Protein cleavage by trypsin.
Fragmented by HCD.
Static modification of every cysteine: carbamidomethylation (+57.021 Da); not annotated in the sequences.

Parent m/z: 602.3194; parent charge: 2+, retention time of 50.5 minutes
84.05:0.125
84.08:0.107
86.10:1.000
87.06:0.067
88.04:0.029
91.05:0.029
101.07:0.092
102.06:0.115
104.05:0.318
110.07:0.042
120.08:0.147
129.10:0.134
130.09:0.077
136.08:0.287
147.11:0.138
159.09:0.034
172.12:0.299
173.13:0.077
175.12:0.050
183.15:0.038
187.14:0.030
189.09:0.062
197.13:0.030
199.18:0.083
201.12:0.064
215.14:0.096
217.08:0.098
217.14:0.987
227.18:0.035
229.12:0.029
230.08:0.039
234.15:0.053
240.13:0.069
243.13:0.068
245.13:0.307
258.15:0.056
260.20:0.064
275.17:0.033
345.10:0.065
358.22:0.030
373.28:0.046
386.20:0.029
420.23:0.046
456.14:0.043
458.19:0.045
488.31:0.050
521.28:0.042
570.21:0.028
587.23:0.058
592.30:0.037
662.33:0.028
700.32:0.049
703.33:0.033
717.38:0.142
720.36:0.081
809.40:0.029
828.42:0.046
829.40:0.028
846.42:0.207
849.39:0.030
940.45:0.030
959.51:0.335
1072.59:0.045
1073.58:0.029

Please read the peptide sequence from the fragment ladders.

The uncharged mass of the precursor at m/z 602.3194 (2+) is 1202.624 Da.

y-ion ladder, read starting at the C-terminus, from H2O plus a proton (19.018):
y1 147.11: +128.09 = K
y2 260.20: +113.09 = L/I
y3 373.28: +113.08 = L/I
y4 488.31: +115.03 = D
y6 717.38: +229.07 = a gap consistent with D + N
y7 846.42: +129.04 = E
y8 959.51: +113.09 = L/I
y9 1072.59: +113.08 = L/I
Step from the final y ion to the whole peptide (MH+): 131.04 = M

The b series goes from the N-terminus, and its starting value is a proton (1.007):
b2 245.13: +244.12 = a gap consistent with F + P, or L/I + M
b3 358.22: +113.09 = L/I

These singly charged ions give only part of the sequence: MLLE<229.07>DLLK. Any L could be I.

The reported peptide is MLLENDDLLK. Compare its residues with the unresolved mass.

229.07 Da is ND, whose residues add up to 229.070.
Calculated mass 1202.622 Da; observed 1202.624 Da.

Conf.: 99%
Annotation:
147.11,y1
260.20,y2
373.28,y3
488.31,y4
717.38,y6
846.42,y7
959.51,y8
1072.59,y9
245.13,b2
358.22,b3
129.10,y1-H2O
130.09,y1-NH3
828.42,y7-H2O
217.14,a2
199.18,internal LL-CO
201.12,internal DL-CO
215.14,internal LE-CO
227.18,internal LL
229.12,internal DL
230.08,internal ND
243.13,internal LE
345.10,internal NDD
458.19,internal NDDL
84.05,immonium E-H2O
84.08,immonium K-NH3
86.10,immonium L/I
87.06,immonium N
88.04,immonium D
102.06,immonium E
104.05,immonium M